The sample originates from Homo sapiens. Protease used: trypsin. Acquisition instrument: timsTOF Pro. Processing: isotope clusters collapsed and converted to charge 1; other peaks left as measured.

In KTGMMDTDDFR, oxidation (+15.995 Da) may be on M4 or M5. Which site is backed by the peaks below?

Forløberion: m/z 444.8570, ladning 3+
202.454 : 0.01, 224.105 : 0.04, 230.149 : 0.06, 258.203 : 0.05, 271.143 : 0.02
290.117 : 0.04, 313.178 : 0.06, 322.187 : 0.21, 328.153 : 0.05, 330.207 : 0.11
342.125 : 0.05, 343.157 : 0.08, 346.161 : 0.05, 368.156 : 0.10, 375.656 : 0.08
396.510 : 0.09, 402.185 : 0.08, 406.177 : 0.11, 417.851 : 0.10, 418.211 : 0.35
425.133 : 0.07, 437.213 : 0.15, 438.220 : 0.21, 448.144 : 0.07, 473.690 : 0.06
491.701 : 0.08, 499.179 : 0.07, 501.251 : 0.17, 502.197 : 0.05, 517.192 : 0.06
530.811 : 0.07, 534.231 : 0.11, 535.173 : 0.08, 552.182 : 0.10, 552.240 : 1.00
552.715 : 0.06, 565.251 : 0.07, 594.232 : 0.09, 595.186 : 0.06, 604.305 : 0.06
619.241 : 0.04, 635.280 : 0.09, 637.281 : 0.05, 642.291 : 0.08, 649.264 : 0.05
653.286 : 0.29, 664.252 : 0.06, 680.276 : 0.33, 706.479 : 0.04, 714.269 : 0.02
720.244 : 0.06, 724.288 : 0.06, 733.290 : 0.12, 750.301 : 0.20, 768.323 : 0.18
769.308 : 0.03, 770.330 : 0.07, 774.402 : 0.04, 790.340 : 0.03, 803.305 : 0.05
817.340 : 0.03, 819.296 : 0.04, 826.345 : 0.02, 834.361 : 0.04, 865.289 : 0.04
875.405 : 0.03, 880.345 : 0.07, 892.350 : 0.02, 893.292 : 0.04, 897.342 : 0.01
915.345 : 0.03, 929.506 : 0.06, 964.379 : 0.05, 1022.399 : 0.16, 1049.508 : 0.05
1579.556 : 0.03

The modified site is M5, giving KTGMM(+15.99)DTDDFR. Supporting ion data: b4 at 418.211 and y7 at 915.345. Fit: M5, not M4.

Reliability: 98%
Interpreted peaks: [(230.149, "b2"), (290.117, "internal TGM"), (322.187, "y2"), (375.656, "y6-H2O(2+)"), (418.211, "b4"), (437.213, "y3"), (501.251, "b5-CH4SO"), (534.231, "y4-H2O"), (552.240, "y4"), (565.251, "b5"), (635.280, "y5-H2O"), (653.286, "y5"), (680.276, "b6"), (750.301, "y6-H2O"), (768.323, "y6"), (897.342, "y7-H2O"), (915.345, "y7")]